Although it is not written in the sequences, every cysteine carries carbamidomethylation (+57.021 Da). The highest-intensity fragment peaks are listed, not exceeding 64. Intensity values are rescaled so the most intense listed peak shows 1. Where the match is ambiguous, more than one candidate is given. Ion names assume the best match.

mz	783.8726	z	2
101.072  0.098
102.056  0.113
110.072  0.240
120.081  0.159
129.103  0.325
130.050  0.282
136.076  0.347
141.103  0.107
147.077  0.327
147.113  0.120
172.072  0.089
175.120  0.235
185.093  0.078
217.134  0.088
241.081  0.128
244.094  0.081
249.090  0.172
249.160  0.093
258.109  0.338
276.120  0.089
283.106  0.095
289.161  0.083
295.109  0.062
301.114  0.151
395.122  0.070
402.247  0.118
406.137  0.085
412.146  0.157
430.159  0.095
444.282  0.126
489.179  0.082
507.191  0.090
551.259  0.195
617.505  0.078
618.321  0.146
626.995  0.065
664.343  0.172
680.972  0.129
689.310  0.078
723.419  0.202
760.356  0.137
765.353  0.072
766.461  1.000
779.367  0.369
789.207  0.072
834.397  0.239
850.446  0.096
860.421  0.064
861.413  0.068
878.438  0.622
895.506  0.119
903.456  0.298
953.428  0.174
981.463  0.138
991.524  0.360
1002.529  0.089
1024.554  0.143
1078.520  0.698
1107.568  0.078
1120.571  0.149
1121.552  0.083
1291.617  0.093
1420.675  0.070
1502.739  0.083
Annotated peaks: 175.12: y1; 289.16: y2; 402.25: y3; 766.46: y7; 895.51: y8; 1024.55: y9; 249.09: b2; 185.09: b2-CH4SO; 102.06: imm E; 120.08: imm F
Potential peptides:
* M[Oxidation]TFM[Oxidation]EEPGPILNR (0.90)
Chemical formula: C67H107N17O22S2; Calculated monoisotopic mass: 1565.7218 Da; Precursor mass error: +5.6 ppm; Share of listed intensity explained: 20%; Cleavages seen: 7 of 12; Taxon: Trypanosoma brucei; Measured neutral mass: 1565.731 Da

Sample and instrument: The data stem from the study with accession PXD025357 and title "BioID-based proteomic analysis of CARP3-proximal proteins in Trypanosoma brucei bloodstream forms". Organism of origin: Trypanosoma brucei. Experimental condition: material: cells; time: bloodstream form. Cleavage enzyme: trypsin. The peptides were measured on Q Exactive. Note that fragments of known charge are reported as if singly charged.